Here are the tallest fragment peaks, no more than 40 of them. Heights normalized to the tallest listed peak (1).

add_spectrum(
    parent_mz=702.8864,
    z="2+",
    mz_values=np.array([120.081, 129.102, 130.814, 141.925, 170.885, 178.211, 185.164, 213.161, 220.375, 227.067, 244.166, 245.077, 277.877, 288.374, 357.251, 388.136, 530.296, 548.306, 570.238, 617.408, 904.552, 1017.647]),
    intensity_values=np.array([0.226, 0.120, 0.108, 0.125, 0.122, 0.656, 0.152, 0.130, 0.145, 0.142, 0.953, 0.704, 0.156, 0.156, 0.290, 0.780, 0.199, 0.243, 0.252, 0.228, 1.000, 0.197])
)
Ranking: {"(ac)-TEDISVTFIIPK": "90%"}
Modified residues: acetylation on the N-terminus; Elemental formula: C65H105N13O21; Precursor error: +2.5 ppm
Ions assigned: 244.17 is y2, 357.25 is y3, 617.41 is y5, 904.55 is y8, 1017.65 is y9, 388.14 is b3, 129.10 is y1-H2O, 570.24 is b5-H2O, 227.07 is internal ED-H2O, 245.08 is internal ED, 120.08 is imm. F

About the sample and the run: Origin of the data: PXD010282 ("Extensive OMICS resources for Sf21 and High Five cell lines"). Organisms in this study: Spodoptera frugiperda and Trichoplusia ni. The sample: strain: High Five; material: cells; extract: tryptic peptides, high pH reversed-phase prefractionated; method: MaxQuant Andromeda peak list, HCD FTMS. Peptides were produced with trypsin as the protease. Charge deconvolution was applied to those fragments whose charge was readable.